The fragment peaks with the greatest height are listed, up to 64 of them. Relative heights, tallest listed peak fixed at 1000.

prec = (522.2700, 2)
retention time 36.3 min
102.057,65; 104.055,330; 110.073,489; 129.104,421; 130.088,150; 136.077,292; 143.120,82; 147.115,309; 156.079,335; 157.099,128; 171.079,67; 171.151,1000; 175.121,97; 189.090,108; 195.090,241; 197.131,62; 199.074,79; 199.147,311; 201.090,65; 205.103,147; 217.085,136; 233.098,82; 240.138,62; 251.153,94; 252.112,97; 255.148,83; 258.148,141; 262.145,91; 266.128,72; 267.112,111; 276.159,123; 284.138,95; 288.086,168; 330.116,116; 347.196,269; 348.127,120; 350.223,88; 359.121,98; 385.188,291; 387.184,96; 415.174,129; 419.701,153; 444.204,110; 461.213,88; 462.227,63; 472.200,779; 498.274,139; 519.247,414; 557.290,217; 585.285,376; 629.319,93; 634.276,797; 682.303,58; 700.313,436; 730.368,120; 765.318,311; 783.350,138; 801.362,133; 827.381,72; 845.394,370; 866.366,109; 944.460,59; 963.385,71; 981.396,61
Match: VVDTMITQH [99%]
Calculated monoisotopic mass: 1042.5117 Da
Precursor mass error: +13.1 ppm
Matched intensity: 34%
Backbone bonds with an ion: 8 of 8
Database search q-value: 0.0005
Neutral mass: 1042.525 Da
Specificity: one end was not made by the enzyme
Ion assignments: [(104.055, "M immonium"), (110.073, "H immonium"), (156.079, "y1"), (171.151, "a2"), (199.147, "b2"), (266.128, "y2-18"), (267.112, "y2-17"), (284.138, "y2"), (330.116, "int(DTM-18)"), (348.127, "int(DTM)"), (385.188, "y3"), (461.213, "int(DTMI)"), (498.274, "y4"), (629.319, "y5"), (730.368, "y6"), (827.381, "y7-18"), (845.394, "y7"), (944.460, "y8")]

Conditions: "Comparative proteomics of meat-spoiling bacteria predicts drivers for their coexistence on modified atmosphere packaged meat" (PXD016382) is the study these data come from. Conditions of this sample: material: bacterial cells; medium: meat simulation medium; time: exponential growth phase. Peptides were produced with trypsin as the protease. MS2 spectra: HCD, acquired on Q Exactive HF-X.